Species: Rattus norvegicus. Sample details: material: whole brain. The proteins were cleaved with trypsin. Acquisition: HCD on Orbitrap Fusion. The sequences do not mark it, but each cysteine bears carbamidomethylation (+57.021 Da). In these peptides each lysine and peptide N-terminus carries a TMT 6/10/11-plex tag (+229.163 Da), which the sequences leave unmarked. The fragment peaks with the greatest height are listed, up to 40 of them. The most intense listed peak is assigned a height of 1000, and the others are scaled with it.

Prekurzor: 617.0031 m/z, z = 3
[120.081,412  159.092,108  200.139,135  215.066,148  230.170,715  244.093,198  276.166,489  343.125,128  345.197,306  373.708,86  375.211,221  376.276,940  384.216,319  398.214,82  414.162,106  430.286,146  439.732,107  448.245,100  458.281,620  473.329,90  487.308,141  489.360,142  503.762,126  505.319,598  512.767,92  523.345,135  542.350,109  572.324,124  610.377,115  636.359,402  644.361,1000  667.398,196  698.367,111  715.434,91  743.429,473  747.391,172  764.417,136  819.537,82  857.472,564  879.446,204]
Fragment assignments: y1 +K (376.276), y2 +E (505.319), y3 +M (636.359), y4 +Q (764.417), y5 +D (879.446), b1 +D (345.197), b2 +L (458.281), b3 +W (644.361), b4 +V (743.429), b5 +N (857.472), y2-H2O (487.308), y4-NH3 (747.391), y4-H2O²⁺ (373.708), a2 (430.286), a4 (715.434), internal DQ (244.093), imm W (159.092), intact tag (230.170)
Potential peptides: {"DLWVNIDQMEK": "99%"}
Bonds covered: 10 of 10; Taxon: Rattus norvegicus